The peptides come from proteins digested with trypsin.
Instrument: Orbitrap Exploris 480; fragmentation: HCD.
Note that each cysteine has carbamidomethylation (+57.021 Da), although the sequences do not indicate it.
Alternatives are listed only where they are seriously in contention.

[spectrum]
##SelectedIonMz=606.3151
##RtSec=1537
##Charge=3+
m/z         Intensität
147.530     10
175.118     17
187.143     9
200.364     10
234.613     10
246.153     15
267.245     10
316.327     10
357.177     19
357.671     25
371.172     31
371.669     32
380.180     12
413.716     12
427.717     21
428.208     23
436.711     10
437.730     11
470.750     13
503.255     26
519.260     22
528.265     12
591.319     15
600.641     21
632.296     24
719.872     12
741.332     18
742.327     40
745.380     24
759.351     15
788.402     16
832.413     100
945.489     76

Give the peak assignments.
y1 at 175.118; y2 at 246.153; y4 at 503.255; y5 at 632.296; y6 at 745.380; y7 at 832.413; y8 at 945.489; y12++ at 719.872; y13++ at 788.402; b6 at 759.351; b6++ at 380.180; b6-H2O at 741.332; b6-NH3 at 742.327; b6-H2O++ at 371.172; b6-NH3++ at 371.669; b7-H2O++ at 427.717; b7-NH3++ at 428.208; b9-NH3++ at 528.265; precursor-NH3+++ at 600.641

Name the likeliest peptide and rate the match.
QLHNEHILSLEQEAR
Estimated probability: 99%
Alternative assignments: none found

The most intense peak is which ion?
m/z 832.413 corresponds to y7, i.e. the last 7 residues (SLEQEAR), charge 1+.

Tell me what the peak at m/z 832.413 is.
For m/z 832.413, the assignment is y7: the last 7 residues (SLEQEAR), charge 1+.